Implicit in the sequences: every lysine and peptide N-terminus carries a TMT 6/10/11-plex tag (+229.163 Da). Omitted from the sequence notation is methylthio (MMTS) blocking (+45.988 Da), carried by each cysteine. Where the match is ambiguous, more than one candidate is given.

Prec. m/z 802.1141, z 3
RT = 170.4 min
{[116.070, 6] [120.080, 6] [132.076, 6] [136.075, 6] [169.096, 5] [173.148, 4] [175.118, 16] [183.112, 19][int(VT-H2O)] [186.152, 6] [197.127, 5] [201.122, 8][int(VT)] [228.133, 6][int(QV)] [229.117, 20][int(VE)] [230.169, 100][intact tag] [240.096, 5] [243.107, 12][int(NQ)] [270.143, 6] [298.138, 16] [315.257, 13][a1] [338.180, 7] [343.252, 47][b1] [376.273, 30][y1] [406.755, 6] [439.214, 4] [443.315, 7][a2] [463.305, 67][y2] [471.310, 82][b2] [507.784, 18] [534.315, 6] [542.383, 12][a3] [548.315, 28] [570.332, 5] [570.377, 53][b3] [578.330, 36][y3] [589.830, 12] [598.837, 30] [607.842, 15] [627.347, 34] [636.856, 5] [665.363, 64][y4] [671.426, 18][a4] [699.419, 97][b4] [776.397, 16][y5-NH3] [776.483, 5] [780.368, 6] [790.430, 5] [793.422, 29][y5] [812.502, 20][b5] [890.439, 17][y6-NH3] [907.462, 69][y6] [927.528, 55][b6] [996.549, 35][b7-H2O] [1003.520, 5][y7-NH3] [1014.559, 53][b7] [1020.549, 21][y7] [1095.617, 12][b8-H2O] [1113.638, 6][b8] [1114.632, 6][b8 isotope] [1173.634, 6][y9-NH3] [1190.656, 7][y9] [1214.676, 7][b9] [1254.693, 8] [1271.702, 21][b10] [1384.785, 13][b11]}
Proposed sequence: LQVELDSVTGLLNQSDSK
Est. probability: 0.99
Chemical formula: C98[13C]8H180N24[15N]2O36
Precursor mass error: -2.4 ppm
Share of listed intensity explained: 80%
Bonds covered: 17 of 17
Protein: Myosin-9 (Myh9, Q62812)
Protein positions: 1278-1295
Observed mass: 2403.320 Da
Order not fixed by the main ion series: none

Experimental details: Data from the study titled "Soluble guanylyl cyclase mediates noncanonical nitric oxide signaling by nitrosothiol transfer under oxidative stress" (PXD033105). The study's record names Mus musculus and Rattus norvegicus. Proteins were cut into peptides with trypsin. Source instrument: Q Exactive HF.